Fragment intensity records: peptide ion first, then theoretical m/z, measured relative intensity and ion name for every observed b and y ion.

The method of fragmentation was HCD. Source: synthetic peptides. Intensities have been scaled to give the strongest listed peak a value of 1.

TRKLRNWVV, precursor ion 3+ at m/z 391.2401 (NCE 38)
118.09: 0.472 y1
258.16: 0.102 b2
328.22: 0.427 b5²⁺
385.24: 1.000 b6²⁺
386.25: 0.109 b3
478.28: 0.226 b7²⁺
769.48: 0.143 b6

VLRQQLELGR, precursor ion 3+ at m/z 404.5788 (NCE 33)
175.12: 0.244 y1
213.16: 0.073 b2
232.14: 0.158 y2
249.16: 0.037 b4²⁺
313.19: 0.070 b5²⁺
345.22: 0.563 y3
358.21: 0.028 y6²⁺
369.26: 0.061 b3
369.73: 0.026 b6²⁺
474.27: 0.646 y4
497.32: 0.068 b4
500.29: 0.601 y8²⁺
556.83: 1.000 y9²⁺
587.35: 0.155 y5
625.38: 0.342 b5
738.46: 0.042 b6
843.47: 0.036 y7
867.50: 0.028 b7

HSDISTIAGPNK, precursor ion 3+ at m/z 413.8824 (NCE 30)
147.11: 0.425 y1
225.10: 0.095 b2
340.13: 0.169 b3
358.21: 0.286 y3
415.23: 0.514 y4
453.21: 0.325 b4
486.27: 1.000 y5
508.27: 0.050 y10²⁺
540.24: 0.057 b5
599.35: 0.170 y6
641.29: 0.272 b6

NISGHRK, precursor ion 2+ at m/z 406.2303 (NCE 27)
147.11: 0.037 y1
228.13: 0.171 b2
249.15: 0.004 y4²⁺
292.67: 0.145 y5²⁺
303.21: 0.015 y2
315.17: 0.018 b3
333.18: 0.003 b6²⁺
349.21: 0.099 y6²⁺
440.27: 0.023 y3
497.29: 0.129 y4
584.33: 1.000 y5
665.35: 0.012 b6
697.41: 0.020 y6

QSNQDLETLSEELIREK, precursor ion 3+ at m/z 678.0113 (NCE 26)
147.11: 0.107 y1
216.10: 0.130 b2
276.16: 0.025 y2
330.14: 0.210 b3
394.24: 0.037 y6²⁺
432.26: 0.077 y3
458.20: 0.012 b4
458.76: 0.049 y7²⁺
502.27: 0.185 y8²⁺
545.34: 0.110 y4
558.82: 0.115 y9²⁺
609.34: 0.443 y10²⁺
658.42: 0.085 y5
673.86: 0.612 y11²⁺
686.31: 0.017 b6
730.40: 0.680 y12²⁺
787.47: 0.104 y6
787.92: 1.000 y13²⁺
851.95: 0.289 y14²⁺
908.97: 0.448 y15²⁺
916.51: 0.083 y7
943.46: 0.080 b16²⁺
952.48: 0.292 y16²⁺
1003.54: 0.213 y8
1116.63: 0.020 y9

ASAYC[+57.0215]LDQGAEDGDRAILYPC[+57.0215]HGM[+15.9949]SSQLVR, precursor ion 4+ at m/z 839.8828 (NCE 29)
159.08: 0.199 b2
175.12: 0.176 y1
230.11: 0.314 b3
274.19: 0.026 y2
393.18: 0.207 b4
515.76: 0.211 y9²⁺
553.21: 0.133 b5
595.77: 0.042 y10²⁺
602.36: 0.023 y5
635.33: 0.060 y16³⁺
644.30: 0.842 y11²⁺
666.29: 0.057 b6
689.39: 0.103 y6
692.68: 0.203 y18³⁺
725.83: 0.202 y12²⁺
731.02: 0.055 y19³⁺
774.03: 0.074 y20³⁺
781.32: 0.058 b7
782.37: 0.084 y13²⁺
797.71: 0.059 y21³⁺
816.72: 0.560 y22³⁺
859.40: 0.405 y23³⁺
874.43: 0.036 y15²⁺
893.45: 0.257 y8
897.75: 1.000 y24³⁺
909.38: 0.036 b8
935.44: 0.663 y25³⁺
952.49: 0.067 y16²⁺
988.78: 0.580 y26³⁺
1030.51: 0.087 y9
1038.51: 0.104 y18²⁺
1043.14: 0.148 y27³⁺
1066.82: 0.036 y28³⁺
1160.54: 0.040 y20²⁺
1190.54: 0.045 y10
1224.57: 0.155 y22²⁺
1287.59: 0.215 y11
1288.60: 0.197 y23²⁺
1346.12: 0.043 y24²⁺

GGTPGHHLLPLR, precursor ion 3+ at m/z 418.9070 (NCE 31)
115.05: 0.045 b2
175.12: 0.287 y1
193.13: 0.076 y3²⁺
216.10: 0.126 b3
249.67: 0.009 y4²⁺
288.20: 0.042 y2
374.75: 0.339 y6²⁺
379.19: 0.008 b8²⁺
385.26: 1.000 y3
443.27: 0.233 y7²⁺
471.79: 0.171 y8²⁺
498.34: 0.583 y4
520.31: 0.564 y9²⁺
540.80: 0.004 b11²⁺
570.84: 0.020 y10²⁺
611.42: 0.526 y5
644.29: 0.013 b7
748.48: 0.466 y6
757.37: 0.007 b8
885.54: 0.019 y7
942.56: 0.027 y8

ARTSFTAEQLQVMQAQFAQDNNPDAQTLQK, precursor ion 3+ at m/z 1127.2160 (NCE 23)
147.11: 0.068 y1
228.15: 0.041 b2
275.17: 0.165 y2
329.19: 0.033 b3
388.26: 0.142 y3
432.71: 0.046 b8²⁺
489.30: 0.340 y4
496.74: 0.046 b9²⁺
553.29: 0.077 b10²⁺
563.29: 0.099 b5
617.31: 0.123 b11²⁺
617.36: 0.167 y5
664.34: 0.074 b6
666.85: 0.239 b12²⁺
686.33: 0.053 y12²⁺
688.40: 0.178 y6
721.85: 0.030 y13²⁺
732.37: 0.083 b13²⁺
735.38: 0.124 b7
795.38: 0.060 y14²⁺
796.40: 0.197 b14²⁺
803.43: 0.057 y7
831.92: 0.254 b15²⁺
859.41: 0.051 y15²⁺
864.42: 0.164 b8
894.93: 0.031 y16²⁺
895.95: 0.157 b16²⁺
900.48: 1.000 y8
958.96: 0.042 y17²⁺
969.48: 0.188 b17²⁺
992.48: 0.210 b9
1005.00: 0.102 b18²⁺
1014.52: 0.228 y9
1024.48: 0.044 y18²⁺
1105.56: 0.277 b10
1126.54: 0.061 b20²⁺
1128.56: 0.220 y10
1183.56: 0.064 b21²⁺
1233.62: 0.295 b11
1240.58: 0.101 b22²⁺
1243.59: 0.332 y11
1332.69: 0.362 b12
1371.65: 0.273 y12
1442.69: 0.331 y13
1463.73: 0.233 b13
1589.76: 0.177 y14
1591.79: 0.157 b14
1662.83: 0.129 b15
1717.81: 0.036 y15
1788.85: 0.065 y16
1790.89: 0.137 b16
1937.95: 0.040 b17

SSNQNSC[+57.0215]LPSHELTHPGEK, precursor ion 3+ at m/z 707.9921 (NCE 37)
147.11: 0.059 y1
175.07: 0.115 b2
276.16: 0.044 y2
289.11: 0.039 b3
333.18: 0.102 y3
417.17: 0.017 b4
430.23: 1.000 y4
524.26: 0.200 y9²⁺
567.29: 0.123 y5
567.78: 0.117 y10²⁺
616.31: 0.480 y11²⁺
668.34: 0.130 y6
672.85: 0.115 y12²⁺
752.86: 0.065 y13²⁺
781.42: 0.169 y7
796.38: 0.120 y14²⁺
853.40: 0.085 y15²⁺
910.46: 0.189 y8
1047.52: 0.102 y9
1134.55: 0.103 y10
1231.61: 0.555 y11
1344.69: 0.019 y12

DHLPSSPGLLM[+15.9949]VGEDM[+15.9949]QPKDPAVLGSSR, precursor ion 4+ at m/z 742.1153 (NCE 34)
175.12: 0.111 y1
253.09: 0.577 b2
262.15: 0.028 y2
349.18: 0.032 y3
366.18: 0.650 b3
393.73: 0.014 y8²⁺
396.19: 0.055 b8²⁺
406.20: 0.182 y4
452.73: 0.084 b9²⁺
509.27: 0.097 b10²⁺
519.29: 0.213 y5
550.26: 0.033 b5
563.81: 0.102 y11²⁺
582.79: 0.043 b11²⁺
618.36: 0.076 y6
637.29: 0.139 b6
689.39: 0.038 y7
701.36: 0.148 y13²⁺
758.87: 0.077 y14²⁺
777.06: 0.017 y22³⁺
782.87: 0.014 b15²⁺
786.45: 1.000 y8
791.37: 0.472 b8
823.40: 0.048 y15²⁺
851.91: 0.462 y16²⁺
901.44: 0.404 y17²⁺
904.45: 0.484 b9
974.96: 0.100 y18²⁺
1017.54: 0.119 b10
1029.57: 0.033 y10
1031.50: 0.027 y19²⁺
1116.55: 0.016 y21²⁺
1126.62: 0.440 y11
1164.57: 0.048 b11
1254.68: 0.031 y12

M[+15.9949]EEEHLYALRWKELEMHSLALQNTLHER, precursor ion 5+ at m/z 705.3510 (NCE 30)
175.12: 0.222 y1
221.11: 0.153 y3²⁺
277.09: 0.210 b2
277.66: 0.116 y4²⁺
304.16: 0.197 y2
328.18: 0.109 y5²⁺
385.20: 0.086 y6²⁺
406.13: 0.105 b3
441.22: 1.000 y3
449.23: 0.077 y7²⁺
473.59: 0.176 y12³⁺
505.77: 0.117 y8²⁺
517.27: 0.255 y13³⁺
535.17: 0.054 b4
541.29: 0.182 y9²⁺
554.30: 0.600 y4
597.83: 0.132 y10²⁺
641.35: 0.349 y11²⁺
655.35: 0.350 y5
672.23: 0.050 b5
709.88: 0.218 y12²⁺
748.02: 0.149 b17³⁺
769.40: 0.544 y6
775.40: 0.050 y13²⁺
814.72: 0.110 b19³⁺
838.40: 0.395 b20³⁺
876.10: 0.153 b21³⁺
897.45: 0.183 y7
913.48: 0.103 y22³⁺
918.78: 0.082 b22³⁺
956.80: 0.085 b23³⁺
987.47: 0.104 b15²⁺
1010.54: 0.089 y8
1081.57: 0.123 y9
1281.69: 0.050 y11

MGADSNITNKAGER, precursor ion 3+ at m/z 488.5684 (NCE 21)
175.12: 0.002 y1
189.07: 0.063 b2
260.11: 0.027 b3
280.66: 0.002 y5²⁺
337.68: 0.002 y6²⁺
361.18: 0.009 y3
375.13: 0.015 b4
388.21: 0.010 y7²⁺
432.22: 0.012 y4
444.75: 0.003 y8²⁺
501.77: 0.010 y9²⁺
545.29: 0.066 y10²⁺
560.32: 0.003 y5
576.21: 0.002 b6
602.80: 0.123 y11²⁺
638.32: 0.215 y12²⁺
666.83: 1.000 y13²⁺
674.36: 0.008 y6
689.29: 0.002 b7
775.41: 0.013 y7

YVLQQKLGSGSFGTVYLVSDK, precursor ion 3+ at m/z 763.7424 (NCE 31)
147.11: 0.155 y1
262.14: 0.114 y2
263.14: 1.000 b2
349.17: 0.516 y3
376.22: 0.151 b3
412.23: 0.026 y7²⁺
448.24: 0.311 y4
504.28: 0.055 b4
561.32: 0.245 y5
581.32: 0.051 b11²⁺
632.34: 0.062 b5
724.39: 0.529 y6
760.44: 0.061 b6
823.46: 0.187 y7
829.44: 0.096 y16²⁺
873.52: 0.038 b7
893.47: 0.104 y17²⁺
924.50: 0.135 y8
957.50: 0.074 y18²⁺
981.53: 0.407 y9
1014.04: 0.301 y19²⁺
1014.54: 0.366 b19²⁺
1074.59: 0.039 b10
1128.59: 0.102 y10
1161.63: 0.041 b11
1215.63: 0.043 y11
1272.65: 0.049 y12
1416.70: 0.145 y14
1529.78: 0.049 y15

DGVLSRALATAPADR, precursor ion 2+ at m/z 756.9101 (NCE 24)
175.12: 0.194 y1
272.12: 0.014 b3
458.24: 0.026 y4
529.27: 0.012 y5
628.34: 0.019 b6
630.32: 0.014 y6
699.40: 1.000 y14²⁺
701.36: 0.021 y7
885.48: 0.022 y9
984.55: 0.010 b10
1055.58: 0.034 b11
1338.70: 0.095 b14